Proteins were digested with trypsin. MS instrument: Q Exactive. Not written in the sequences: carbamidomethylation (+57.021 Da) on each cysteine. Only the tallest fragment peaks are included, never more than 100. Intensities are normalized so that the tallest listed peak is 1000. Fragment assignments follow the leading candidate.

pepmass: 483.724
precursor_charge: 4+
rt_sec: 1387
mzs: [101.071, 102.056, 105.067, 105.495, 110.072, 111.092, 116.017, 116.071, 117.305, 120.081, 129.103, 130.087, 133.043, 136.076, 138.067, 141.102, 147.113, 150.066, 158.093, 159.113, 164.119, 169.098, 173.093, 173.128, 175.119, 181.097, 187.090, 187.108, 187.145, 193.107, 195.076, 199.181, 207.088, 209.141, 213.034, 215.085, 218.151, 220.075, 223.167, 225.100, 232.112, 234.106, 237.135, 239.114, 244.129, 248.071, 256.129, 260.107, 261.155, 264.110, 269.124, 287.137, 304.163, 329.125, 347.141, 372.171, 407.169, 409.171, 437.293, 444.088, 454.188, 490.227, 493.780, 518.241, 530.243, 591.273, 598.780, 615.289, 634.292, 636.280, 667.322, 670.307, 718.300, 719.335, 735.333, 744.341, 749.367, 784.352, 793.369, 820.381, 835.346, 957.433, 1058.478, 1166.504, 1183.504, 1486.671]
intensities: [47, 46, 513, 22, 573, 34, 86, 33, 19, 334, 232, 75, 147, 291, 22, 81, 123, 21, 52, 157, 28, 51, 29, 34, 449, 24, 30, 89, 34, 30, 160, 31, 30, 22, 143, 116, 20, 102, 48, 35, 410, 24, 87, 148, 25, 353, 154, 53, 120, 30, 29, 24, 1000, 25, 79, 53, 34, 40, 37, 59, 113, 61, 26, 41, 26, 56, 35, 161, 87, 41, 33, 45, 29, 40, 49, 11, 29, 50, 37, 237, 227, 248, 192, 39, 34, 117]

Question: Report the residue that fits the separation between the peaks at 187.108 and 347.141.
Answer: A residue mass of 160.031, that of cysteine (C) with carbamidomethylation, matches the observed gap of 160.033.

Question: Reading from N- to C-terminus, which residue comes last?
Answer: Arginine, symbol R.

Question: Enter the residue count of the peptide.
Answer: 17 residues long.

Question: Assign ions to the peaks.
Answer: y2 = 304.163; immonium H = 110.072; y1 = 175.119; int(CV-28) = 232.112; int(SC) = 248.071; immonium F = 120.081; y8 = 957.433; y7 = 820.381; y9 = 1058.478; a2 = 159.113; int(HT) = 239.114; immonium C(cam) = 133.043; y13 = 1486.671; int(SC-28) = 220.075; b2 = 187.108; b3 = 347.141; y4 = 490.227; y5 = 591.273; int(CV) = 260.107; y1-17 = 158.093; b2-18 = 169.098; y13-17^2 = 735.333; immonium Q = 101.071; immonium E = 102.056; y12^2 = 670.307; y6 = 719.335; y14^2 = 793.369; int(SH) = 225.100; int(SH-18) = 207.088; int(TA) = 173.093; b3-18 = 329.125; y2-17 = 287.137

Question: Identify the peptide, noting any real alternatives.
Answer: VSCVFGSHTHTQTADER [firm]

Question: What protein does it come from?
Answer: Metallophosphoesterase (HMPREF9195_01177, A0AA87NUI2, Treponema medium), residues 169 to 185.

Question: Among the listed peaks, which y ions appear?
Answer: y1, y2, y4, y5, y6, y7, y8, y9, y12, y13 and y14.